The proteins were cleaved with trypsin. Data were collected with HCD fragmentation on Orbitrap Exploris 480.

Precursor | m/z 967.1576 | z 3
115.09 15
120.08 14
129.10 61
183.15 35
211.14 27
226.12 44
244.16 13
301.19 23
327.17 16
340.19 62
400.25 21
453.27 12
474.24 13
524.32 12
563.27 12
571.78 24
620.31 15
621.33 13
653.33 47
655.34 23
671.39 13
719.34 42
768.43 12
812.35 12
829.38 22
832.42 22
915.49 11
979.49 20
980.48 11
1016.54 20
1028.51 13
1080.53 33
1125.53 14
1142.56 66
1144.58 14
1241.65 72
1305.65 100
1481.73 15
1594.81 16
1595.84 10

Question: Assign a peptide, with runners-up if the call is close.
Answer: NAKPIFNNENPLEIPQTFIGM(ox)DVGPK
ID confidence: very strong, 99%

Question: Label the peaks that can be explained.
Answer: y(2) = 244.16, y(3) = 301.19, y(4) = 400.25, y(7) = 719.34, y(8) = 832.42, y(9) = 979.49, y(10) = 1080.53, y(12) = 1305.65, y(12)++ = 653.33, b(5) = 524.32, b(6) = 671.39, b(9) = 1028.51, b(10) = 1142.56, b(10)++ = 571.78, b(11)++ = 620.31, b(13) = 1481.73, b(14) = 1594.81, y(1)-H2O = 129.10, y(7)-CH4SO = 655.34, y(9)-CH4SO = 915.49, y(10)-CH4SO = 1016.54, y(12)-CH4SO = 1241.65, y(12)-CH4SO++ = 621.33, b(10)-NH3 = 1125.53, b(10)-NH3++ = 563.27, int(PI-CO) = 183.15, int(PI) = 211.14, int(PQ) = 226.12, int(PQT) = 327.17, int(PLE) = 340.19, int(PLEI) = 453.27, int(PQTF) = 474.24, immonium F = 120.08

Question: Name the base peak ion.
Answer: Assignment for m/z 1305.65: y(12), i.e. the last 12 residues (PQTFIGMDVGPK), charge 1+.